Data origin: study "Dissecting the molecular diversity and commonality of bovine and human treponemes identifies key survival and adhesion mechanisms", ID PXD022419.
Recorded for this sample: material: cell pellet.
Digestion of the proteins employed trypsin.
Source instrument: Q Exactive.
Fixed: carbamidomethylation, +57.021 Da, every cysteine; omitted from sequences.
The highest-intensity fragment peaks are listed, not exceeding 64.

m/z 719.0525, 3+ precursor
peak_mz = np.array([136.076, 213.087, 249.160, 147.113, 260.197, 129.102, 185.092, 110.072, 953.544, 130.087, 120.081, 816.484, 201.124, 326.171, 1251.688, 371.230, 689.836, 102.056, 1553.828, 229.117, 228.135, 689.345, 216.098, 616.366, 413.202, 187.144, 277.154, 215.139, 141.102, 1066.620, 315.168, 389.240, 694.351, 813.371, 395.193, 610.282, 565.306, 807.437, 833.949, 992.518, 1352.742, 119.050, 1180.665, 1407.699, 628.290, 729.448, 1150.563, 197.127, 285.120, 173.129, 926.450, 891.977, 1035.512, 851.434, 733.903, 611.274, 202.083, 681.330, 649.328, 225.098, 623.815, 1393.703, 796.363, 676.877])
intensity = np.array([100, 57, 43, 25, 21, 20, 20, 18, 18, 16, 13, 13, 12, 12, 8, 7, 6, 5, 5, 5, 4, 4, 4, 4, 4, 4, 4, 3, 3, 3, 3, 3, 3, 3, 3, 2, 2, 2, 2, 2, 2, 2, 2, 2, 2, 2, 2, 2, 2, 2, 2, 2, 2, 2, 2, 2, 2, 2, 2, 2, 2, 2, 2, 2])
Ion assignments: 147.11 (y1); 260.20 (y2); 389.24 (y3); 616.37 (y5); 729.45 (y6); 816.48 (y7); 953.54 (y8); 1066.62 (y9); 1180.67 (y10); 1251.69 (y11); 1352.74 (y12); 676.88 (y12^2+); 733.90 (y13^2+); 1553.83 (y14); 833.95 (y15^2+); 277.15 (b2); 689.35 (b6); 129.10 (y1-H2O); 130.09 (y1-NH3); 371.23 (y3-H2O); 249.16 (a2); 173.13 (int LS-CO); 185.09 (int PD-CO); 201.12 (int LS); 202.08 (int SN); 213.09 (int PD); 216.10 (int NT); 225.10 (int HS); 228.14 (int NL); 229.12 (int DL); 315.17 (int LSN); 326.17 (int PDL); 413.20 (int PDLS); 628.29 (int PDLSNT); 102.06 (Imm-E); 110.07 (Imm-H); 136.08 (Imm-Y)
First choice: LYPDLSNTANLHSLNIEIK (prob. 99%)
Mods: none
Formula: C96H155N25O31
Monoisotopic mass: 2154.1321 Da
Precursor error: +1.7 ppm
Bond coverage: 15 of 18
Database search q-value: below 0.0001
Observed mass: 2154.136 Da
Residues whose order the peaks leave open: L1-Y2, P3-D4, N15-I16